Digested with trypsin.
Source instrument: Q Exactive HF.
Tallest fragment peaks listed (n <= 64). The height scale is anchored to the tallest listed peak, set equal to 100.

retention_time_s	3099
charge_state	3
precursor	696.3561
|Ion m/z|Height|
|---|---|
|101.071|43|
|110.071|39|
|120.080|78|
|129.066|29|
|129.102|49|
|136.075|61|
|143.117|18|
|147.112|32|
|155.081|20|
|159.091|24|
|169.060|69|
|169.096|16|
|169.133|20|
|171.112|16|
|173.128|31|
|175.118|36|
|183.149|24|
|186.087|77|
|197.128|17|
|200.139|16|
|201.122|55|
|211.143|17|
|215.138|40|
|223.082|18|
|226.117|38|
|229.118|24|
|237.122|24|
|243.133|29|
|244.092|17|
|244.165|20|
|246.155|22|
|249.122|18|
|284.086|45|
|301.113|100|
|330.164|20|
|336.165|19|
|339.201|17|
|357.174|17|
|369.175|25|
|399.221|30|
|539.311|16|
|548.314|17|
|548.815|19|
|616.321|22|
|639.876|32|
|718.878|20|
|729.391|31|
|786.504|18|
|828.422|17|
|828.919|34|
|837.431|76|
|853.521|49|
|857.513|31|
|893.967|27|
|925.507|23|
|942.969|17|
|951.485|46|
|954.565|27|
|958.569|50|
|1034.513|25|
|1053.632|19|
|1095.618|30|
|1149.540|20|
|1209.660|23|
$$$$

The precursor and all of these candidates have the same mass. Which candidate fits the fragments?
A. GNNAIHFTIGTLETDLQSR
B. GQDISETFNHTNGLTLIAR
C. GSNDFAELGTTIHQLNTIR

Candidate B: GQDISETFNHTNGLTLIAR.

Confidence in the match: 0.99
Peak labels:
101.071,immonium Q
110.071,immonium H
120.080,immonium F
143.117,int GL-CO
169.060,b2-NH3+
171.112,int GL
173.128,int IS-CO
175.118,y1+
186.087,b2+
197.128,int LT-H2O
201.122,int IS
215.138,int LT
229.118,int DI
244.092,int QD
246.155,y2+
249.122,int TF
284.086,b3-NH3+
301.113,b3+
330.164,int ISE
357.174,int QDI
539.311,y10-H2O++
548.314,y10++
548.815,y10++ isotope
729.391,y13++
828.422,y15-H2O++
828.919,y15-NH3++
837.431,y15++
857.513,y8+
893.967,y16++
942.969,y17-NH3++
951.485,y17++
958.569,y9+
1095.618,y10+
1209.660,y11+